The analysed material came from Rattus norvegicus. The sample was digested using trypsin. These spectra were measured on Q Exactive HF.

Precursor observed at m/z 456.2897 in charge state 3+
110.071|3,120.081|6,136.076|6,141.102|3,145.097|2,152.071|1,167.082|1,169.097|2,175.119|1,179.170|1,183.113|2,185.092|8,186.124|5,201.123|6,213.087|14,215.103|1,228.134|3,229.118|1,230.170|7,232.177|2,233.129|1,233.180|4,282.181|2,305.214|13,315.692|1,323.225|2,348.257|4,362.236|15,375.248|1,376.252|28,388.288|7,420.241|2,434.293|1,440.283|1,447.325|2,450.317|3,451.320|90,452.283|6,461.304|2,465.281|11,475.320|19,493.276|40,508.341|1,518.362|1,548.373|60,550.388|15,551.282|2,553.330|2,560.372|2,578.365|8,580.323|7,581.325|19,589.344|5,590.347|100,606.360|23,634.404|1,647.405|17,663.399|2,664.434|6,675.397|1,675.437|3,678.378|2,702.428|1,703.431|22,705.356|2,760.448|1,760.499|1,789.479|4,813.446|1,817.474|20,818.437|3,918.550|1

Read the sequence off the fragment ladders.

The precursor at m/z 456.2897, charge 3+, has a neutral mass of 1365.847 Da.

y series, read from the C-terminus, beginning at water plus a proton (19.018):
y1 451.320: +432.302 = K(+304.21)
y2 550.388: +99.068 = V
y3 664.434: +114.046 = N
Step from the final y ion to the whole peptide (MH+): 702.42 = a gap (residues unknown)

b ladder, starting at 1.007 for a proton, read from the N-terminus:
b1 376.252: +375.245 = A with the terminal +304.21
b2 475.320: +99.068 = V
b3 590.347: +115.027 = D
b4 703.431: +113.084 = L/I
b5 817.474: +114.043 = N
Between the last b ion and the whole peptide (MH+ - H2O): 531.37 = perhaps K(+304.21) + V (order unknown)

Match = (tmtpro)-AVDLNVK(tmtpro), mass (calc.) = 1365.848 Da. Telling L from I takes more than these masses.

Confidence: almost certain
Explained peaks: b3 590.347, y1 451.320, b1 376.252, b4 703.431, b5 817.474, b2 475.320, y3-17 647.405, y2 550.388, whole tag 305.214, y3 664.434, int(DL-28) 201.123, a1 348.257, a5 789.479, int(LN) 228.134, a4 675.437, a2 447.325, int(VD) 215.103, y1-17 434.293, int(DL) 229.118